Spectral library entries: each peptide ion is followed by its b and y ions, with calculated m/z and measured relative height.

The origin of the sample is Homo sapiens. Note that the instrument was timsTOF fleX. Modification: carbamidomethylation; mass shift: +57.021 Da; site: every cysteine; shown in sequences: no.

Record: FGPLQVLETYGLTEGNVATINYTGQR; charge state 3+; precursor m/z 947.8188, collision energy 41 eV
(928.961, 1.000) y17++; (1044.006, 0.954) y19++; (952.485, 0.782) y8+; (985.535, 0.724) b9+; (847.429, 0.701) y16++;
(1023.522, 0.666) y9+; (1148.599, 0.621) b10+; (818.918, 0.517) y15++; (851.437, 0.448) y7+; (1205.620, 0.391) b11+;
(1122.590, 0.368) y10+; (979.484, 0.345) y18++; (884.488, 0.149) b8+

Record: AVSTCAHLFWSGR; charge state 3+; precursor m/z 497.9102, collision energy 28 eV
(652.320, 1.000) y5+; (973.500, 1.000) y8+; (902.463, 0.791) y7+; (587.279, 0.484) b10++; (661.309, 0.355) y11++;
(1133.531, 0.161) y9+

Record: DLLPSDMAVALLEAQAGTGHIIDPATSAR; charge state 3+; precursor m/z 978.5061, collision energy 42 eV
(996.529, 1.000) y20++; (1147.102, 0.385) y23++; (1046.063, 0.380) y21++; (1080.580, 0.318) y10+; (904.469, 0.296) y18++;
(1081.582, 0.291) y22++; (1296.658, 0.285) y26++; (961.010, 0.279) y19++; (1013.497, 0.251) b10+; (717.353, 0.196) y7+;
(995.999, 0.179) b20++; (772.355, 0.162) b7+; (943.521, 0.162) y9+; (942.460, 0.134) b9+; (830.437, 0.056) y8+;
(1126.581, 0.056) b11+

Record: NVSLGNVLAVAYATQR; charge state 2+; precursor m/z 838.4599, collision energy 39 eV
(992.552, 1.000) y9+; (879.468, 0.412) y8+; (797.452, 0.321) b8+; (1038.594, 0.282) b11+; (967.557, 0.221) b10+;
(1091.621, 0.176) y10+; (868.489, 0.092) b9+; (1262.685, 0.084) y12+; (1205.664, 0.076) y11+

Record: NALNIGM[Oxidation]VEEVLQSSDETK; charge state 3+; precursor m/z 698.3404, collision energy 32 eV
(954.467, 1.000) y17++; (1087.509, 0.806) b10+; (958.466, 0.463) b9+; (907.437, 0.179) y8+; (1006.505, 0.164) y9+

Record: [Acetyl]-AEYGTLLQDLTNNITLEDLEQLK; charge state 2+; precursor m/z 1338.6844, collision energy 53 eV
(1033.484, 1.000) b9+; (1088.583, 0.614) y9+; (790.398, 0.343) b7+; (987.536, 0.314) y8+; (874.452, 0.300) y7+;
(918.457, 0.300) b8+

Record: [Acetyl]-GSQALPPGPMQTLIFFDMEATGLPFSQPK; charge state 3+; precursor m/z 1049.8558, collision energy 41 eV
(873.483, 1.000) y8+; (816.461, 0.377) y7+; (974.531, 0.377) y9+; (1045.568, 0.197) y10+

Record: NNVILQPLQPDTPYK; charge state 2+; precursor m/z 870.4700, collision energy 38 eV
(1058.552, 1.000) y9+; (1186.610, 0.761) y10+; (892.525, 0.747) b8+; (1299.694, 0.747) y11+; (1020.584, 0.634) b9+;
(779.441, 0.563) b7+; (720.356, 0.479) y6+

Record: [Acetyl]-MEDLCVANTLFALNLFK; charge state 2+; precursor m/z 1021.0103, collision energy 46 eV
(1076.439, 1.000) b9+; (1066.630, 0.851) y9+; (1180.672, 0.787) y10+; (861.348, 0.617) b7+; (1251.710, 0.617) y11+;
(965.582, 0.575) y8+